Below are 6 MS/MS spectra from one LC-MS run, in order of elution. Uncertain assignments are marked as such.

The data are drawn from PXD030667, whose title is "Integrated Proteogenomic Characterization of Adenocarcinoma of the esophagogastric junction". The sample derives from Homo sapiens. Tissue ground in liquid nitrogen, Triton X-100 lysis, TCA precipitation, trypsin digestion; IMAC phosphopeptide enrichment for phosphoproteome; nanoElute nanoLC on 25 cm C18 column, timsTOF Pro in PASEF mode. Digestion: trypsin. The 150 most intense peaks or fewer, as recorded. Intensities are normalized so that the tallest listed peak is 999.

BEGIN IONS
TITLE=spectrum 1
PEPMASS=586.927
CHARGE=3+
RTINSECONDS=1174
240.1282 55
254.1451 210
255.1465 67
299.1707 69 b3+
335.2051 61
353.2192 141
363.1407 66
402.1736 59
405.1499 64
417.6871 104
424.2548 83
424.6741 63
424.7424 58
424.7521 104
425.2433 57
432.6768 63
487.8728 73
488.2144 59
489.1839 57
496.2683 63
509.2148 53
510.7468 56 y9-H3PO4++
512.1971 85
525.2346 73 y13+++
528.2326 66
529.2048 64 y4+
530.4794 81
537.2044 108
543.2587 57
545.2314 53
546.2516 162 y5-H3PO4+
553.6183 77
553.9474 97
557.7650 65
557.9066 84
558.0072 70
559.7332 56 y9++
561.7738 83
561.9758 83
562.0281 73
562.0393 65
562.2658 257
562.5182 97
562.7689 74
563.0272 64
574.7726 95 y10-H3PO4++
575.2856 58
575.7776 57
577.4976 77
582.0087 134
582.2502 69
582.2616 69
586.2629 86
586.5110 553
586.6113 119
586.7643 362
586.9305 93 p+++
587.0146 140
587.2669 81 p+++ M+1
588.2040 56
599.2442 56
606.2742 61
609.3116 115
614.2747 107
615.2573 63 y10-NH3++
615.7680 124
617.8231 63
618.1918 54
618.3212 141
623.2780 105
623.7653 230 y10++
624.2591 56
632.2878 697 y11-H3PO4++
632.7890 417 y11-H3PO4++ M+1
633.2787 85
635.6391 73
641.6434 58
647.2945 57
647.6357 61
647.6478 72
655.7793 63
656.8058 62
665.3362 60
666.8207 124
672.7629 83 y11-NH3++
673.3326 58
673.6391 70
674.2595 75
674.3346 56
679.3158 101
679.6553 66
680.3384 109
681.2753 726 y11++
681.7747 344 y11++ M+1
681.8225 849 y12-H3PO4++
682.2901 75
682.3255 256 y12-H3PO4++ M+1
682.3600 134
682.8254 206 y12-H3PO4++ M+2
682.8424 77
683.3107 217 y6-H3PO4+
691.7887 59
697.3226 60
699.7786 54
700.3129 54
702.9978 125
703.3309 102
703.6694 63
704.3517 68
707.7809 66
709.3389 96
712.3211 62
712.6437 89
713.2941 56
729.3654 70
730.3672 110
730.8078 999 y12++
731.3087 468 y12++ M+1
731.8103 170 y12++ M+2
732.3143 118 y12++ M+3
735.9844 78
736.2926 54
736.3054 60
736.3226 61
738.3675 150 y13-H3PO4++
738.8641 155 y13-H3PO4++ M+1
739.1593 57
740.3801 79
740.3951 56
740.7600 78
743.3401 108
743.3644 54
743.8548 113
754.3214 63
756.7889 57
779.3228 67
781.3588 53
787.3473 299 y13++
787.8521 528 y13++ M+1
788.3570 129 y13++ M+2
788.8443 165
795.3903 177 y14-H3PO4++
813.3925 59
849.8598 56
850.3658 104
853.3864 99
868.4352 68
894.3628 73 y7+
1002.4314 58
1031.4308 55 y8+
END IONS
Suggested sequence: ANIVDQSHLHDS(+79.97)SQK
Estimated confidence: weak, 60%
Not ruled out: ANIVDQSHLHDSS(+79.97)QK (very weak, 35%)
The doubt is over which residue is modified.
Species: Homo sapiens

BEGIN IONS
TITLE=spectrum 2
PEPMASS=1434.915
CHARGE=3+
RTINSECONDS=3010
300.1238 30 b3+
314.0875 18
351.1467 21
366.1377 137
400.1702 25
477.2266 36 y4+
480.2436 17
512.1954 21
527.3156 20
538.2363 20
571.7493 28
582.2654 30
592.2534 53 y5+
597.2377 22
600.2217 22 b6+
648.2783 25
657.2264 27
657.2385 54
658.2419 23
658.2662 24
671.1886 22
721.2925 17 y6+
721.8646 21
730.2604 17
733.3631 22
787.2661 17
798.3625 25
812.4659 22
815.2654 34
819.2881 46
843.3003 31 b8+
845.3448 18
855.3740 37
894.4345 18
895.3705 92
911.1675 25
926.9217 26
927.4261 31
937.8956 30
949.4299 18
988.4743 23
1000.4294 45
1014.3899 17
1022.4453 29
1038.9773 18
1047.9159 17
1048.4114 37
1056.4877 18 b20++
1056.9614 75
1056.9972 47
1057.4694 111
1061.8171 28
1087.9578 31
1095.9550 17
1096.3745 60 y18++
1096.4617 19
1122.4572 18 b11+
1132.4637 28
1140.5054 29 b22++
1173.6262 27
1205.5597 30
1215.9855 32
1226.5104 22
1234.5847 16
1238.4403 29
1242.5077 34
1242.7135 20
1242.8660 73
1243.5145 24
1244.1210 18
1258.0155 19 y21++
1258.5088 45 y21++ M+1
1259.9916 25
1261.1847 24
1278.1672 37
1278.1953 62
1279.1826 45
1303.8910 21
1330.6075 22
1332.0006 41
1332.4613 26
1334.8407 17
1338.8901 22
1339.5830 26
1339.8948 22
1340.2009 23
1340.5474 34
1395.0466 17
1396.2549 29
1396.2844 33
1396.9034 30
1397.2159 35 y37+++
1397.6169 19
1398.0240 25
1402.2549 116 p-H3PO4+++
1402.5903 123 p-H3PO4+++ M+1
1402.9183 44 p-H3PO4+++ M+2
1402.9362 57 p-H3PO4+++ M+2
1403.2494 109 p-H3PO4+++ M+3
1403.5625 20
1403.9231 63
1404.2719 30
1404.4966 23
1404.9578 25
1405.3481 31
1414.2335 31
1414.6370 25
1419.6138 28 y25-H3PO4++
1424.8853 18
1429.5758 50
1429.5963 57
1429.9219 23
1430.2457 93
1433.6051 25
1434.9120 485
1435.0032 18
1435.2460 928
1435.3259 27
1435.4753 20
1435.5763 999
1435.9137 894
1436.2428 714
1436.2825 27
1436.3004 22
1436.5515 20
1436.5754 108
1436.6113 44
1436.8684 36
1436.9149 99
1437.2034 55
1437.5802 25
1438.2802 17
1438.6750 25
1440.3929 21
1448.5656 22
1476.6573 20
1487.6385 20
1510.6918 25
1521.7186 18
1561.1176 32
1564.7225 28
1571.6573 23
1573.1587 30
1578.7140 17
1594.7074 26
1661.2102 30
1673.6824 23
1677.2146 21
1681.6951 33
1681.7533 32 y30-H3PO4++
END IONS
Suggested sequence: (+42.01)-AGEGDQQDAAHNMGNHLPLLPAES(+79.97)EEEDEM(+15.99)EVEDQDSK
Estimated confidence: weak, 60%

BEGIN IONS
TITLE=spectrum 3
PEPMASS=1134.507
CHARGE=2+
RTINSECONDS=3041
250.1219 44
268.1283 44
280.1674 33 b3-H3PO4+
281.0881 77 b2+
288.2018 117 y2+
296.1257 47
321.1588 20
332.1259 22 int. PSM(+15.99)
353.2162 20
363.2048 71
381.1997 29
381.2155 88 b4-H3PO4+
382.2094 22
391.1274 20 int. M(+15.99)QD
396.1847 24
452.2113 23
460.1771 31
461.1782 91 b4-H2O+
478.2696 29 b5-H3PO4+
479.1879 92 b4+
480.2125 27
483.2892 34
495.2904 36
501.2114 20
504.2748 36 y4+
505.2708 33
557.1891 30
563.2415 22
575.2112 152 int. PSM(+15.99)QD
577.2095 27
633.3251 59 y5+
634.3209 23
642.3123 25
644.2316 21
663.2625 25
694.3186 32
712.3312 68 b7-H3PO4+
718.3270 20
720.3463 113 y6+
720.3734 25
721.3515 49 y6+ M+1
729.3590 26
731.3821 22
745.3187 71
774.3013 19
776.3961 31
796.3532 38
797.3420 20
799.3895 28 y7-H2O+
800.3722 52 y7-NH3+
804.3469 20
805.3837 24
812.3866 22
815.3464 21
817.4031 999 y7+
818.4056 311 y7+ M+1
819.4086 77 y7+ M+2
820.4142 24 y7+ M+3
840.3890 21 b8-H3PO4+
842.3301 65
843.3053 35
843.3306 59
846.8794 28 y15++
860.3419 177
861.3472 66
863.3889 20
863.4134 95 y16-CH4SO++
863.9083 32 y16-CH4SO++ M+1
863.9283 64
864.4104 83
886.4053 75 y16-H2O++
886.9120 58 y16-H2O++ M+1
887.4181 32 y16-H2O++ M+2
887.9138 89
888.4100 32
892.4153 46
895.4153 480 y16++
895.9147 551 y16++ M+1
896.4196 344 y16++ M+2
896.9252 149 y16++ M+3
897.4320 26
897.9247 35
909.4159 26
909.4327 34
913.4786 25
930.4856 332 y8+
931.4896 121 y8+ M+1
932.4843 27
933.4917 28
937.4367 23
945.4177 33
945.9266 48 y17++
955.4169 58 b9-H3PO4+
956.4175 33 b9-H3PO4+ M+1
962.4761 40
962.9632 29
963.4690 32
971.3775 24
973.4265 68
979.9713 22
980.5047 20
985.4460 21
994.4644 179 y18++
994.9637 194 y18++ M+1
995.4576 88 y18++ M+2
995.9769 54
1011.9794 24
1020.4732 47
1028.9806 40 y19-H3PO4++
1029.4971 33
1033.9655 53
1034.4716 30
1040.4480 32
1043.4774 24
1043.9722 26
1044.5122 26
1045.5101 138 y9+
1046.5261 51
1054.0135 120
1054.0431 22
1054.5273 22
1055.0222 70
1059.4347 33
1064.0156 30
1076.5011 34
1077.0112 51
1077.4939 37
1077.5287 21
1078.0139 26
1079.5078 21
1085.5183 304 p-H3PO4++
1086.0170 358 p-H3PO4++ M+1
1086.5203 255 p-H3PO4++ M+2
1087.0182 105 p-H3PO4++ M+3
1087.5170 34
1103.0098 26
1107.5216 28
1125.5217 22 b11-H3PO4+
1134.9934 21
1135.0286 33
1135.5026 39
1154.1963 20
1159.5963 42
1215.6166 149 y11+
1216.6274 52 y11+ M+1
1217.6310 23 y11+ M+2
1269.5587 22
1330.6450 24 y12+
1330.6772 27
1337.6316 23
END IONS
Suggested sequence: LS(+79.97)PTPSM(+15.99)QDGLDLPSETDLR
Estimated confidence: very strong, 99%
Formula: C91H151N24O39PS
Bond coverage: 13 of 19
Species: Homo sapiens

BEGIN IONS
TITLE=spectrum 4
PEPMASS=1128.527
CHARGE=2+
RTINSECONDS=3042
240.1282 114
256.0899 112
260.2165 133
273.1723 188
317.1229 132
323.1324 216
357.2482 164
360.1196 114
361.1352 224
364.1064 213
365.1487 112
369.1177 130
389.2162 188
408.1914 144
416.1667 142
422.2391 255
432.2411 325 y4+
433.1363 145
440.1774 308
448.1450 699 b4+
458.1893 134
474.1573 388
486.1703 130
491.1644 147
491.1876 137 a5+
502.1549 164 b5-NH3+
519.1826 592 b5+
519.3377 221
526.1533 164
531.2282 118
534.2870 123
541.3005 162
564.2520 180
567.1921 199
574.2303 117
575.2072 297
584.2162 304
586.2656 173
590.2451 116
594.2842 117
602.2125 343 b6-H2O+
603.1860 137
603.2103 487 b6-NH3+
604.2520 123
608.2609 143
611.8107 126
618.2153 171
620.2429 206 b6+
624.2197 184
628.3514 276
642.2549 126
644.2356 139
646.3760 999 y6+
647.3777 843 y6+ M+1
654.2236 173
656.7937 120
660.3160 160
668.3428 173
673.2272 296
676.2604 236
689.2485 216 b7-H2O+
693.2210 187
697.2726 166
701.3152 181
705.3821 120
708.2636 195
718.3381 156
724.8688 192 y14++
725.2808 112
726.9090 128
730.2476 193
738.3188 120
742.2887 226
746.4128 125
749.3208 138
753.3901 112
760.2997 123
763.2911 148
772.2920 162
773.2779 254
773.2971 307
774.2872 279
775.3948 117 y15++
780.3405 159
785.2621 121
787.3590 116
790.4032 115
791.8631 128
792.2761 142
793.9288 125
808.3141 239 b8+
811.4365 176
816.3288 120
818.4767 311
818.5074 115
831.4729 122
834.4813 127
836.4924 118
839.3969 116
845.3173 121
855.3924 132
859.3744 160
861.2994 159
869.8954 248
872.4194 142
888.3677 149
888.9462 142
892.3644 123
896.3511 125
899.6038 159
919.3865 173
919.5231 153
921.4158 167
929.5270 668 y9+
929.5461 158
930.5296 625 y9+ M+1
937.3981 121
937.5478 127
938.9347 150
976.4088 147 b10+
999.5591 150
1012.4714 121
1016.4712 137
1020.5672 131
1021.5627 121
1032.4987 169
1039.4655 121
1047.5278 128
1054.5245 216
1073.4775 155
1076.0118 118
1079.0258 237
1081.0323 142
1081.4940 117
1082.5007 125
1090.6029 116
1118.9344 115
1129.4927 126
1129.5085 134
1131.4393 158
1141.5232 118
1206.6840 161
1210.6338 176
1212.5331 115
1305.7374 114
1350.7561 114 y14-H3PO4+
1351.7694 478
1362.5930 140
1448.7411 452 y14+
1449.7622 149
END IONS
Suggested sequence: DSMNATSTPAALS(+79.97)PSVLTTPSK
Estimated confidence: strong, 90%
Formula: C91H155N24O38PS
Bond coverage: 9 of 21
Species: Homo sapiens

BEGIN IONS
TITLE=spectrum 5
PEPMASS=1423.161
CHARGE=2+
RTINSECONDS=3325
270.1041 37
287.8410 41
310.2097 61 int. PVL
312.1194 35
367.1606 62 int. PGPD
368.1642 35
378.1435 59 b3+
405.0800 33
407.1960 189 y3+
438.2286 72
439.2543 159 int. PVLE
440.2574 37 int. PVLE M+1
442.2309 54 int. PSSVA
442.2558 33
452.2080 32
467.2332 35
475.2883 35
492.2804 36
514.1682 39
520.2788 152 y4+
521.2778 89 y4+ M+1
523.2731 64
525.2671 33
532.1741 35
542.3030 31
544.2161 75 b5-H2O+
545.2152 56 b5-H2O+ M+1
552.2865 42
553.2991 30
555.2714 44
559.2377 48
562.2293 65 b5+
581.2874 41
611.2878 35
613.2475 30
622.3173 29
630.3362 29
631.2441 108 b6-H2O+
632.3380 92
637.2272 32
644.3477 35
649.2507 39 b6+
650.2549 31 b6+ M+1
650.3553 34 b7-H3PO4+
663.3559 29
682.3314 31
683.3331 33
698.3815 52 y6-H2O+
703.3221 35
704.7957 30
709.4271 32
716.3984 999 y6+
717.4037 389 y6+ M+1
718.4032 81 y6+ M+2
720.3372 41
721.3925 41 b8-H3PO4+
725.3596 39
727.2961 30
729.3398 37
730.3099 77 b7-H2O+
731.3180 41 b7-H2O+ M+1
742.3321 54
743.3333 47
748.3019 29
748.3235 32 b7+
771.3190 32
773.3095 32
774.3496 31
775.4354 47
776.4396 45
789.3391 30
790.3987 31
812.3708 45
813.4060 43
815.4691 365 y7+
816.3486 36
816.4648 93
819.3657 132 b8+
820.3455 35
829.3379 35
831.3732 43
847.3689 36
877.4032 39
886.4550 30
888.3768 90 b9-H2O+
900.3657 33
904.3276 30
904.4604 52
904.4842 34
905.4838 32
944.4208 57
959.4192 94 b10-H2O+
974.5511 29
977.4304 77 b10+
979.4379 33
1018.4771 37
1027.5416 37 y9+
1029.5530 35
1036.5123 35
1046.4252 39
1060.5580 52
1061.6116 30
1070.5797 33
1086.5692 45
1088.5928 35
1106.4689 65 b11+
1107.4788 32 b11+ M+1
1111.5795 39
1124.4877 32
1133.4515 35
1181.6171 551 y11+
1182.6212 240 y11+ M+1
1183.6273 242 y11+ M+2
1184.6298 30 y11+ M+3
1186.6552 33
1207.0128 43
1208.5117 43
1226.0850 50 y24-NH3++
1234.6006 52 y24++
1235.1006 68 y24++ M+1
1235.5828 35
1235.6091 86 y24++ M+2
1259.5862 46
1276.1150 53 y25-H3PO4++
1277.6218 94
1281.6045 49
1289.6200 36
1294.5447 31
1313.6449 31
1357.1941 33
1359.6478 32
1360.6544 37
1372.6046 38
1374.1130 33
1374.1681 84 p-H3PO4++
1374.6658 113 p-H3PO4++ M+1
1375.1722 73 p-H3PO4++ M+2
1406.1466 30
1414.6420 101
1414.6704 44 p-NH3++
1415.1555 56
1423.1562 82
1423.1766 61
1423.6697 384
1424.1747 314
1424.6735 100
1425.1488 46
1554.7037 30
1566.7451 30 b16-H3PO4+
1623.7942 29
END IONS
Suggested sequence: VPT(+79.97)PSSVASAETNSQQPGPDVPVLEMK
Estimated confidence: very strong, 99%
Formula: C118H194N31O46PS
Bond coverage: 13 of 26
Species: Homo sapiens

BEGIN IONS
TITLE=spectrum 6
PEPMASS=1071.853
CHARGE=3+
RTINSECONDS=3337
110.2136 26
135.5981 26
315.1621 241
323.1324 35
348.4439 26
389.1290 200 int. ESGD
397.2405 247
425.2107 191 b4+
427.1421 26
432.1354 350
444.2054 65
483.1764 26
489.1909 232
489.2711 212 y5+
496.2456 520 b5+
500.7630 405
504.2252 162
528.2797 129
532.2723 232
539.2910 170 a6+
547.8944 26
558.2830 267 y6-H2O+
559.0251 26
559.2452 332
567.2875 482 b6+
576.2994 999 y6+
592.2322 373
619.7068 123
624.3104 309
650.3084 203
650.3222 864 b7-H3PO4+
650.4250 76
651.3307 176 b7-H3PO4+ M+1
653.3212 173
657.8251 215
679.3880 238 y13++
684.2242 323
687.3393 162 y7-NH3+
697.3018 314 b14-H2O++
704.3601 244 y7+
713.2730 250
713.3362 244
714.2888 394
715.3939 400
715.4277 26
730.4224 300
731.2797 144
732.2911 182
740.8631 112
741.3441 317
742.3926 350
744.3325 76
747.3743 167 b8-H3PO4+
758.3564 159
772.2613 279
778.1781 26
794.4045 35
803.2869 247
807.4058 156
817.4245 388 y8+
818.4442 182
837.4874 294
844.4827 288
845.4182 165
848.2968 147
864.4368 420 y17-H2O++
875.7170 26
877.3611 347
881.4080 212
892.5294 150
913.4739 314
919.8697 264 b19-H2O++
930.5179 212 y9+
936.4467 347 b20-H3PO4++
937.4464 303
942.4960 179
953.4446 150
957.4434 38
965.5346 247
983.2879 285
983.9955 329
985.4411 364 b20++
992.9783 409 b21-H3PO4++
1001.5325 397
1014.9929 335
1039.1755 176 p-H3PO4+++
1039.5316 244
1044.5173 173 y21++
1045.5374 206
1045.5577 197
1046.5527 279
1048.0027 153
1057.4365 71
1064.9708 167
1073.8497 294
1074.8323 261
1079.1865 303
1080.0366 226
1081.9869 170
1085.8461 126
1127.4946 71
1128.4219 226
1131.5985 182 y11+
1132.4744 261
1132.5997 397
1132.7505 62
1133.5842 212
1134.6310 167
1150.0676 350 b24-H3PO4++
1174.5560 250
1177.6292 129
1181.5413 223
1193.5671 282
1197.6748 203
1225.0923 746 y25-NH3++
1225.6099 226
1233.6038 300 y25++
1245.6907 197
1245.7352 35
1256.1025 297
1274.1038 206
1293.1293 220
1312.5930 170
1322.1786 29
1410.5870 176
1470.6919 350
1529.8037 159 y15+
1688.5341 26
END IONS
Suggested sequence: HSVTAAT(+79.97)PPPSPTSGESGDLLSNLLQSPSSAK
Estimated confidence: weak, 50%
Not ruled out: HSVTAATPPPS(+79.97)PTSGESGDLLSNLLQSPSSAK (weak, 40%)
The doubt is over which residue is modified.
Species: Homo sapiens